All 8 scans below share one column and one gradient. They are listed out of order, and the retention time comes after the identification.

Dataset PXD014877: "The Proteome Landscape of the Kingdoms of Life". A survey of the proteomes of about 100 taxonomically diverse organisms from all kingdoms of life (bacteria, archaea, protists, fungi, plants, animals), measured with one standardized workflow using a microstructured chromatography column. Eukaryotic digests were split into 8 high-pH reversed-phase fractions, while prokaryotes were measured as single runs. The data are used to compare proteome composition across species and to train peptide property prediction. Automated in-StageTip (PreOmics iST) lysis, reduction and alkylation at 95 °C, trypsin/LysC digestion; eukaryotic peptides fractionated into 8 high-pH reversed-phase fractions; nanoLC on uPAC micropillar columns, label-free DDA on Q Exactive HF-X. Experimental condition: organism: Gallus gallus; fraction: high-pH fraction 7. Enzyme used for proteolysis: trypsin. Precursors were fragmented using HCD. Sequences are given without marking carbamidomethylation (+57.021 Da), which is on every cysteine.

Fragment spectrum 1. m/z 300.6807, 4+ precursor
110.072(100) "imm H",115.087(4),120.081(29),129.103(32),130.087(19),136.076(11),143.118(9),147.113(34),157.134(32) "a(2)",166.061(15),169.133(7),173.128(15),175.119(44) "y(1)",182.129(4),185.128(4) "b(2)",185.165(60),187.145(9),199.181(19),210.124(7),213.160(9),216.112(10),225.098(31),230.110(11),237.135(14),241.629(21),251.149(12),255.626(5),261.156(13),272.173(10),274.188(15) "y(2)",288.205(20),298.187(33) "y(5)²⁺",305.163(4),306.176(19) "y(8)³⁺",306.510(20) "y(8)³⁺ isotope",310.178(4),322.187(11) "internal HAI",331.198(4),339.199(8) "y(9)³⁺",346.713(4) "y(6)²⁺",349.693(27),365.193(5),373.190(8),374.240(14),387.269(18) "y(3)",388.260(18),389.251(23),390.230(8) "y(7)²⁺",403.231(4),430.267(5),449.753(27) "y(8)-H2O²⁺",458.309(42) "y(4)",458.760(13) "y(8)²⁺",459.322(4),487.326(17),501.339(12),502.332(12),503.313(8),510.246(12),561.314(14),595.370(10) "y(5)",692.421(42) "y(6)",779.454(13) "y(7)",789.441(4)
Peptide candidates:
1) ALVHSPHAIVR (very strong, 99%)
RT: 52.9 min

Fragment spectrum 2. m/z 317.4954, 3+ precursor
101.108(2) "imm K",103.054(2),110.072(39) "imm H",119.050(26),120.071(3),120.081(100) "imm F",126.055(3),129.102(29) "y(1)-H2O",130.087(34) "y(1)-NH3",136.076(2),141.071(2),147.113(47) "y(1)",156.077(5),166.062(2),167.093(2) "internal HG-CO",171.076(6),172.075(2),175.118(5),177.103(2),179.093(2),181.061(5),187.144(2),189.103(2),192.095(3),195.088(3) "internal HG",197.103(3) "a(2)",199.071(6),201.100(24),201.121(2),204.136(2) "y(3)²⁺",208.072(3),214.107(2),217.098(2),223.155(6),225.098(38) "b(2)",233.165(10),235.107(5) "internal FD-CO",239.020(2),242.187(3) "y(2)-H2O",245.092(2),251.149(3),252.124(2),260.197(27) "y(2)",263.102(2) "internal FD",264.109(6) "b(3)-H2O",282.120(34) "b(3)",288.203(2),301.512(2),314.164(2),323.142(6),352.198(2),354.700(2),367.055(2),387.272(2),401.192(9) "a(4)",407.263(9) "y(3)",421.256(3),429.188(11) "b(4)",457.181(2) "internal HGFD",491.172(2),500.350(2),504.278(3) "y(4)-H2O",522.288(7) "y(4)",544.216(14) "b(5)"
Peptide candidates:
1) SHGFDFLK (very strong, 98%)
RT: 92.5 min

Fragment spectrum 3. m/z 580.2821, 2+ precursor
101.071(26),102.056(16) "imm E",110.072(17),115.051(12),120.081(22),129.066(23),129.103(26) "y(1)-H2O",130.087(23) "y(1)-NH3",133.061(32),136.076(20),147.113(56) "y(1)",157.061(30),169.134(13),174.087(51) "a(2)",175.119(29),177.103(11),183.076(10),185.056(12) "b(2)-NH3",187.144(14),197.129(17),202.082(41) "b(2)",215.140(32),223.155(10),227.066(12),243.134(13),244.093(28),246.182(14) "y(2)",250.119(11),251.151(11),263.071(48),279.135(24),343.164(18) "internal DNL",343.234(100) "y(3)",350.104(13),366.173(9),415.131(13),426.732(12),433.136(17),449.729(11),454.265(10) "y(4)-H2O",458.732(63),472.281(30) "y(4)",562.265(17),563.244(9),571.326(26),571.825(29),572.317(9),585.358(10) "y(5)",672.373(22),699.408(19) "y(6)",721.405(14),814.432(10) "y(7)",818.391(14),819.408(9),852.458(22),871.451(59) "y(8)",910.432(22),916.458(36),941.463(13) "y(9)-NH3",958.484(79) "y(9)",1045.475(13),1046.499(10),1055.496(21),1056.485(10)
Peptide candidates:
1) NSSGDNLEPVK (very strong, 99%)
RT: 45.4 min

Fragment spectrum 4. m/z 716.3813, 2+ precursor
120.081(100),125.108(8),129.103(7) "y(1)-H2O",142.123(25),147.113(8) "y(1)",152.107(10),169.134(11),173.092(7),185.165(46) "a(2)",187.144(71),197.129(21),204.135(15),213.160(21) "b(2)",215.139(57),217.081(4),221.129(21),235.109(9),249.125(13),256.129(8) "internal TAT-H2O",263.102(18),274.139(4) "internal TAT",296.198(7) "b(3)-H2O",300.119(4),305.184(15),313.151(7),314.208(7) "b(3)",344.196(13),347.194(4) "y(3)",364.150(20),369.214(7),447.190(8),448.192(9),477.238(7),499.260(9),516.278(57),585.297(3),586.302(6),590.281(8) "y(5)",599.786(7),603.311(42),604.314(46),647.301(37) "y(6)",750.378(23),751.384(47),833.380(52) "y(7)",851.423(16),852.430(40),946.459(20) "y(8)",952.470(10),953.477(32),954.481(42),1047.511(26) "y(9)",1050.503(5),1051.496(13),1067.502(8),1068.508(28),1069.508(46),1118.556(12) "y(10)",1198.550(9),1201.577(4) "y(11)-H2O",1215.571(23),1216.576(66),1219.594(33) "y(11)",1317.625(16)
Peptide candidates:
1) LVTATLWGNEAEK (strong, 90%)
Likely co-fragmented peptide: LTFDTTFSPNTGK [z=2] - y(2) = 204.135 | b(2) = 215.139 | y(3) = 305.184 | b(4) = 477.238 | y(5) = 516.278 | y(6) = 603.311 | y(7) = 750.378 | y(8) = 851.423 | y(9) = 952.470 | y(10) = 1067.502
RT: 112.3 min

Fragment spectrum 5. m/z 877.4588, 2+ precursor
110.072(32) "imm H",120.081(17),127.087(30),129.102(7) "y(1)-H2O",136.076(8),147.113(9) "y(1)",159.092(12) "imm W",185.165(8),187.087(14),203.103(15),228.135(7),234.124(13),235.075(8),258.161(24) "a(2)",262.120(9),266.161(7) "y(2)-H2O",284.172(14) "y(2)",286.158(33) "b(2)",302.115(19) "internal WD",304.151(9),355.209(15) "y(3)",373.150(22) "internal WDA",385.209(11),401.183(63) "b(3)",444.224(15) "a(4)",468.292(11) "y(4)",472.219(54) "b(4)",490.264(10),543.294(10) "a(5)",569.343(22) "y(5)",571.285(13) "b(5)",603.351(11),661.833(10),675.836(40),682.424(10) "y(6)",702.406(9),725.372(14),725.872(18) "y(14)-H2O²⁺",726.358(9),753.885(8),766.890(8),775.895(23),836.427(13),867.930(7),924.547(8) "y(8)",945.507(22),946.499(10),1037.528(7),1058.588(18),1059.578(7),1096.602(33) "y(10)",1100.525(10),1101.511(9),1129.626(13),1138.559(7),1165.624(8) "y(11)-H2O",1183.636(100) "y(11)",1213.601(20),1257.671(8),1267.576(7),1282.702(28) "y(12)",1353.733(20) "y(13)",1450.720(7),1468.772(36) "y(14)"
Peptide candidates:
1) VWDAVSGDELITLAHK (very strong, 99%)
RT: 146.0 min

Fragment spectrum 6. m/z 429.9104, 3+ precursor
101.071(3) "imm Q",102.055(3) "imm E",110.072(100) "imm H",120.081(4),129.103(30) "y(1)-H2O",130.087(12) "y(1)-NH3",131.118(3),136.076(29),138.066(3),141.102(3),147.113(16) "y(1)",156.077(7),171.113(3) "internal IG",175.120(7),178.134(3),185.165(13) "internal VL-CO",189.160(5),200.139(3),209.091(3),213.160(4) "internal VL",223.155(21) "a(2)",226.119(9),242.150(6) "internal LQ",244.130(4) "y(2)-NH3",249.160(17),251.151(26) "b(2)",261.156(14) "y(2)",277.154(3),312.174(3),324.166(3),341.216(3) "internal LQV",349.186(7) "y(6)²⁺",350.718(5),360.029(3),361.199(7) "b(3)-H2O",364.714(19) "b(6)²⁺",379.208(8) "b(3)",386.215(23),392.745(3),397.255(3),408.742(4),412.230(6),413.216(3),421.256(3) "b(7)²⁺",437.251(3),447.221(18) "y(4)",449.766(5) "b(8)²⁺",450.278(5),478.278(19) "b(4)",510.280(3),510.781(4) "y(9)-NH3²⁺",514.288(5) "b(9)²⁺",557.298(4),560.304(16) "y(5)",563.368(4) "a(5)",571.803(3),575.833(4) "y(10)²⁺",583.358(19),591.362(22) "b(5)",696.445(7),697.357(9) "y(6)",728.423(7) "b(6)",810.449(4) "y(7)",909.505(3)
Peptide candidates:
1) HLQVLHIGENK (very strong, 99%)
RT: 68.2 min

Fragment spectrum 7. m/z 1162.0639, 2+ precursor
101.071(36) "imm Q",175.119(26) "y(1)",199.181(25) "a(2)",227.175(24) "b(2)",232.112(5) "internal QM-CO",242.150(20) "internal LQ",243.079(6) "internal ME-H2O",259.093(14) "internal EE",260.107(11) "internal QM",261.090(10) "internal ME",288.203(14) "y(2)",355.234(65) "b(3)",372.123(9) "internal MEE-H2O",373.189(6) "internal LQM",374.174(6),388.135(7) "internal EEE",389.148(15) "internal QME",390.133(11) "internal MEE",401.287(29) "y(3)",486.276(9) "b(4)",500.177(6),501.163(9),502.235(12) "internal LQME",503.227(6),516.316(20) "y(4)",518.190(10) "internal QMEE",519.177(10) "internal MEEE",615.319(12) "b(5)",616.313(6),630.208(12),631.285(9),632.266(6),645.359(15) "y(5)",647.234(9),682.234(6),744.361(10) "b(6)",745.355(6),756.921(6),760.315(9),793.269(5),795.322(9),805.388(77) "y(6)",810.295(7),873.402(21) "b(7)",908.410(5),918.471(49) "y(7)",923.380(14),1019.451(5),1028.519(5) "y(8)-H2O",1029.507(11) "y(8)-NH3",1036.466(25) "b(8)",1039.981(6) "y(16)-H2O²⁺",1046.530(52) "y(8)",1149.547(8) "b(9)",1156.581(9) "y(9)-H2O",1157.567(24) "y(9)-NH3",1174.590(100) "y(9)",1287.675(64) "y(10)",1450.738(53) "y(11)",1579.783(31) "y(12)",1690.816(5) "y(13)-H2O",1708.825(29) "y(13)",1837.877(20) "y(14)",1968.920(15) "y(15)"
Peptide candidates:
1) ILQMEEEYIQQICEDLLR (very strong, 99%)
RT: 174.9 min

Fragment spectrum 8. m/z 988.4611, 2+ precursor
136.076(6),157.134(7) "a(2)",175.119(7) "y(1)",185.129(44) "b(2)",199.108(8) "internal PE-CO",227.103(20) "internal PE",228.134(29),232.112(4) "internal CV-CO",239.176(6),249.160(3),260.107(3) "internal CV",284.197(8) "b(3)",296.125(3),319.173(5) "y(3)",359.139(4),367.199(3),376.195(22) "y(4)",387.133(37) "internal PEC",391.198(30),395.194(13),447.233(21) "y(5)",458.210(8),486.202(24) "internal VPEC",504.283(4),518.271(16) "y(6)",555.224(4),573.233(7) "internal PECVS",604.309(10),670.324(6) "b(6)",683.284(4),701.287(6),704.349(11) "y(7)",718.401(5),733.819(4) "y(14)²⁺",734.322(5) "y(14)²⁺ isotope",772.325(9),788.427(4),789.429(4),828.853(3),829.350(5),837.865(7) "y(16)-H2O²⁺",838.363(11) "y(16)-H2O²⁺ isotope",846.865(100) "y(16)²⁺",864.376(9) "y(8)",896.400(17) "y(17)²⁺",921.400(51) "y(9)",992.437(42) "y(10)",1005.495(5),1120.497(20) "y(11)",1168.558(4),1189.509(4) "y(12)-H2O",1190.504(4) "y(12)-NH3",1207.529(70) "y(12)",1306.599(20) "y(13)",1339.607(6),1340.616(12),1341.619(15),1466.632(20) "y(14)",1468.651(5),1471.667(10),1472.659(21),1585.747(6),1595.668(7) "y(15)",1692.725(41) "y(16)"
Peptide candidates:
1) LAVPECVSQAGCWAAGGSR (very strong, 99%)
RT: 125.1 min